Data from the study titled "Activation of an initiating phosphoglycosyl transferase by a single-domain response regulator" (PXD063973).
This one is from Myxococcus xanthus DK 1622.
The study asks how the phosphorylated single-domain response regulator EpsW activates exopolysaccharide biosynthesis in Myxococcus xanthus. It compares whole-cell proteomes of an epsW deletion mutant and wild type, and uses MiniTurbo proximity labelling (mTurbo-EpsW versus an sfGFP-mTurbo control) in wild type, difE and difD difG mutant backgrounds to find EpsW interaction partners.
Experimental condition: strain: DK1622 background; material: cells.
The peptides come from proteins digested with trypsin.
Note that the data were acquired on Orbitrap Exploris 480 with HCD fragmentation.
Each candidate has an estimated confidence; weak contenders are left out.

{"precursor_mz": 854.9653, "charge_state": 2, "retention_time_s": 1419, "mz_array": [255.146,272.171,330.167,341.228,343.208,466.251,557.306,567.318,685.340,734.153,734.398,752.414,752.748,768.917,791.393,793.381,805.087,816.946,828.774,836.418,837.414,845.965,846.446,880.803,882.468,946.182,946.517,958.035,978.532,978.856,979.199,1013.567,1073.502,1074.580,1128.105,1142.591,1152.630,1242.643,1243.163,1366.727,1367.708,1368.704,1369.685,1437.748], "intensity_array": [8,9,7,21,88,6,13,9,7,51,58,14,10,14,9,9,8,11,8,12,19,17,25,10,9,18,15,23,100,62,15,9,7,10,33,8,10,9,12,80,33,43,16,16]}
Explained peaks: 272.171 -> y2; 343.208 -> y3; 557.306 -> y5; 1013.567 -> y9; 1142.591 -> y10; 1368.704 -> y12; 341.228 -> b3; 567.318 -> b5; 1152.630 -> b10; 1366.727 -> b12; 1437.748 -> b13; 255.146 -> y2-NH3; 845.965 -> precursor-H2O^2+; 846.446 -> precursor-NH3^2+
Putative peptide: ALRPEETLIEVDAPR (90%)
Elemental formula: C74H125N21O25
Error: +0.3 ppm
Intensity explained: 37%
Protein match: DUF3445 domain-containing protein (MXAN_7111, Q1CWJ9)
Location: 20-34
Organism: Myxococcus xanthus
Neutral mass: 1707.916 Da
Stretches of unproven order: A1-R3, P4-E5, T7-E10, V11-D12, P14-R15